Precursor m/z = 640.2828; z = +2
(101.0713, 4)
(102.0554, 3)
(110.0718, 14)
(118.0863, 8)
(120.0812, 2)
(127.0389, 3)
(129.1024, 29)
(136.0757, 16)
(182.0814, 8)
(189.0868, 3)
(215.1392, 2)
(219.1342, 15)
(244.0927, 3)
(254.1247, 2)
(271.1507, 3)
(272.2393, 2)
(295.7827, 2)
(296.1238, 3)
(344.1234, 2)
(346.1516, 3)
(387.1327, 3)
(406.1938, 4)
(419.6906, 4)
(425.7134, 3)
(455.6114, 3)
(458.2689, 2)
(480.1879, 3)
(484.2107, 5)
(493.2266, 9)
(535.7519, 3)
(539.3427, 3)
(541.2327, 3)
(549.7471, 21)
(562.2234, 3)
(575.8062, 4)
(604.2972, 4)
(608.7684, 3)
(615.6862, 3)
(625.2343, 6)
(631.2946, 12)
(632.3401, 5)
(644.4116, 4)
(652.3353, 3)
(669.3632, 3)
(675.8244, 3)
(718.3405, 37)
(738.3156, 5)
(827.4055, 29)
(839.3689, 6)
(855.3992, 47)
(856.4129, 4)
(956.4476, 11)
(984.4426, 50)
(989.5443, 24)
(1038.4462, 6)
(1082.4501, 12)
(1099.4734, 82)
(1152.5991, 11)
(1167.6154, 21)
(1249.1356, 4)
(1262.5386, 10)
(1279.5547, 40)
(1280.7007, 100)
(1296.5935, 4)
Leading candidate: NRWFNHENY, confident, 99%
Mods: none
Elemental formula: C58H74N18O16
Theoretical neutral mass: 1278.5530 Da
Explained intensity: 41%
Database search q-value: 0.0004
Taxon: Homo sapiens
Precursor neutral mass: 1278.551 Da
Labelled peaks: y1 = 182.0814, y2 = 296.1238, y4 = 562.2234, b2 = 271.1507, b4 = 604.2972, b5 = 718.3405, b6 = 855.3992, b7 = 984.4426, b8^2 = 549.7471, b2-NH3 = 254.1247, b6-NH3^2 = 419.6906, b7-NH3^2 = 484.2107, b8-NH3^2 = 541.2327, a6 = 827.4055, a7 = 956.4476, precursor = 1279.5547, immonium E = 102.0554, immonium H = 110.0718, immonium F = 120.0812, immonium Y = 136.0757

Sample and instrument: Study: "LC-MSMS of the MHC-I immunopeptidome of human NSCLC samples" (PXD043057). Organism: Homo sapiens. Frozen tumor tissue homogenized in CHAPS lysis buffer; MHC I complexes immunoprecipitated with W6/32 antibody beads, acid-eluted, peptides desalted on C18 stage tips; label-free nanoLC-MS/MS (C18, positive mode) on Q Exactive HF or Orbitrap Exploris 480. Was there a digestion step? No, the peptides were measured without protease treatment.